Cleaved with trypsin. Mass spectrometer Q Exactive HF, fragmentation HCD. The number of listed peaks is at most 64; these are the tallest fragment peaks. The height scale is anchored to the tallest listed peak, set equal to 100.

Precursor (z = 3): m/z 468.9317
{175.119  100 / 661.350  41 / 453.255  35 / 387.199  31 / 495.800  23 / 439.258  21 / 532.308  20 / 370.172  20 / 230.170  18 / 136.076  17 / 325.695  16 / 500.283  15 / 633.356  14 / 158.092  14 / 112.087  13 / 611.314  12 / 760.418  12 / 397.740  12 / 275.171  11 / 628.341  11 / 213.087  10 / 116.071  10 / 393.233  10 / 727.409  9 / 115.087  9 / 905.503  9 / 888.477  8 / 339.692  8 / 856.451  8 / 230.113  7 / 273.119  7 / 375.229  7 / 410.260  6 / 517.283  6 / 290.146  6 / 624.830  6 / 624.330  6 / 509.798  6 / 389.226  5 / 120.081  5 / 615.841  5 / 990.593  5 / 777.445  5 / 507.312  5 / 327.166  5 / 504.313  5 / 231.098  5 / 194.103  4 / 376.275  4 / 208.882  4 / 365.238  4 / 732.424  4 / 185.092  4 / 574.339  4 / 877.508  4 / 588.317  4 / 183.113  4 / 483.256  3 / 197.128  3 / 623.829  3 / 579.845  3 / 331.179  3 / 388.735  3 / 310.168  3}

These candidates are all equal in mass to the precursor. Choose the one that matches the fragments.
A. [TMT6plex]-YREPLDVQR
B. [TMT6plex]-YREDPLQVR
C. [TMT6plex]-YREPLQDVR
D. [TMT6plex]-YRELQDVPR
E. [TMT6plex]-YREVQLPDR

E, namely [TMT6plex]-YREVQLPDR.

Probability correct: 99%
Explained peaks:
112.09: Imm-R-NH3
136.08: Imm-Y
158.09: y(1)-NH3
175.12: y(1)
185.09: int PD-CO
194.10: y(3)++
213.09: int PD
230.17: cleaved tag
273.12: y(2)-NH3
275.17: b(2)++
290.15: y(2)
331.18: b(3)-NH3++
339.69: b(3)++
365.24: a(1)
370.17: y(3)-NH3
387.20: y(3)
389.23: b(4)++
393.23: b(1)
453.26: b(5)++
483.26: y(4)-NH3
500.28: y(4)
509.80: b(6)++
532.31: b(2)-NH3
611.31: y(5)-NH3
615.84: b(8)++
628.34: y(5)
661.35: b(3)-NH3
727.41: y(6)
760.42: b(4)-NH3
777.45: b(4)
856.45: y(7)
877.51: a(5)
888.48: b(5)-NH3
905.50: b(5)